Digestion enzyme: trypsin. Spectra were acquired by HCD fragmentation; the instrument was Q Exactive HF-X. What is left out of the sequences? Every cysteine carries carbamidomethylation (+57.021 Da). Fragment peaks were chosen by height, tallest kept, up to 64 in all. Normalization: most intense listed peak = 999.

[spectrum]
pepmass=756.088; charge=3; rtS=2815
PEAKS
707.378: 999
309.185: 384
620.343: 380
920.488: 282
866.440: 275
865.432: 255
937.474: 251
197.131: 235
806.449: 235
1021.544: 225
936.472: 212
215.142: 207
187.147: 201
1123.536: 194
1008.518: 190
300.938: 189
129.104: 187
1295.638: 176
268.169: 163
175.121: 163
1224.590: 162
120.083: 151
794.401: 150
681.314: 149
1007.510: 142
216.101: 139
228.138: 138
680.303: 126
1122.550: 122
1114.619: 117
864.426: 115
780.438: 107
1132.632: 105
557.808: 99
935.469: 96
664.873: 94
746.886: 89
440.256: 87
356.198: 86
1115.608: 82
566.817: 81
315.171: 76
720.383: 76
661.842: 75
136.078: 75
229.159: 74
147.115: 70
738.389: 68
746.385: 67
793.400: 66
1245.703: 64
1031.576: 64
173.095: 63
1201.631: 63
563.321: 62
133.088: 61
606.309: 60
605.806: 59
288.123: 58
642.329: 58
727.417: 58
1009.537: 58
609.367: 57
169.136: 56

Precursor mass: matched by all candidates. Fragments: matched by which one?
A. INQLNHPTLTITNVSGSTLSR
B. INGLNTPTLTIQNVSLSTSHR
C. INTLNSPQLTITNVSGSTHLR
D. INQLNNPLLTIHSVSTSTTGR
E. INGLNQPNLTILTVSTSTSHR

A, sequence INQLNHPTLTITNVSGSTLSR. The number of matched b and y ions is 15 for A, 2 for B, 2 for C, 4 for D and 3 for E.

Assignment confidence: 99%
Annotated peaks: 175.121 y1; 563.321 y5; 620.343 y6; 707.378 y7; 806.449 y8; 920.488 y9; 1021.544 y10; 228.138 b2; 356.198 b3; 720.383 b6; 1031.576 b9; 1132.632 b10; 566.817 b10(2+); 1245.703 b11; 780.438 b14(2+); 1114.619 b10-18; 1115.608 b10-17; 557.808 b10-18(2+); 664.873 b12-18(2+); 315.171 internal-TNV